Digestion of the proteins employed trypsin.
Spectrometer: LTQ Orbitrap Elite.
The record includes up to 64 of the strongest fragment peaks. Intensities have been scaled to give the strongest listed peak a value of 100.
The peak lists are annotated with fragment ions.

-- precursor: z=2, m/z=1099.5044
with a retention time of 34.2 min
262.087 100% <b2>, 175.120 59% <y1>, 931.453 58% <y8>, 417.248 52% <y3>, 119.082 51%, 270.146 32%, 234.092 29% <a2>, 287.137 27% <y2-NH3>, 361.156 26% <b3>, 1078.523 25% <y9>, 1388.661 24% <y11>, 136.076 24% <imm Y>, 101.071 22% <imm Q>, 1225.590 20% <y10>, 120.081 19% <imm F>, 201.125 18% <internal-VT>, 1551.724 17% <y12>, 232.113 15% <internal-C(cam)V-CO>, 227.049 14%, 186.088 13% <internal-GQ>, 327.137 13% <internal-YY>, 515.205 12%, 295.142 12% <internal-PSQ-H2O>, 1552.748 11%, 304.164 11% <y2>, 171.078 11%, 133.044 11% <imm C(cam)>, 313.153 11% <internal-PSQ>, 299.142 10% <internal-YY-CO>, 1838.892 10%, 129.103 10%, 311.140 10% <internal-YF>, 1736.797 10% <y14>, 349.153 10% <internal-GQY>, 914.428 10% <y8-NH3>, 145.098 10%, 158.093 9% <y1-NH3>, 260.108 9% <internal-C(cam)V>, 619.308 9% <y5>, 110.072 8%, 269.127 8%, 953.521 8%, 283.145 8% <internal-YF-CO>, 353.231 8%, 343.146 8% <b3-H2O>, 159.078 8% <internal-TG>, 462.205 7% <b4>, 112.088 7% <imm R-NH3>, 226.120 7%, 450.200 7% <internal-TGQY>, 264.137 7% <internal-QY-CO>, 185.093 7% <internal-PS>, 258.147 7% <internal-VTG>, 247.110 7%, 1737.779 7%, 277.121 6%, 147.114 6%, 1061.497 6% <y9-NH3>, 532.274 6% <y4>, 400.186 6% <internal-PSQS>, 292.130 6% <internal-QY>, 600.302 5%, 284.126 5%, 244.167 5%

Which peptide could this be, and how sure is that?
TC(cam)VTGQYYFFPSQSDLER (0.99)

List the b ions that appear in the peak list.
b2, b3 and b4.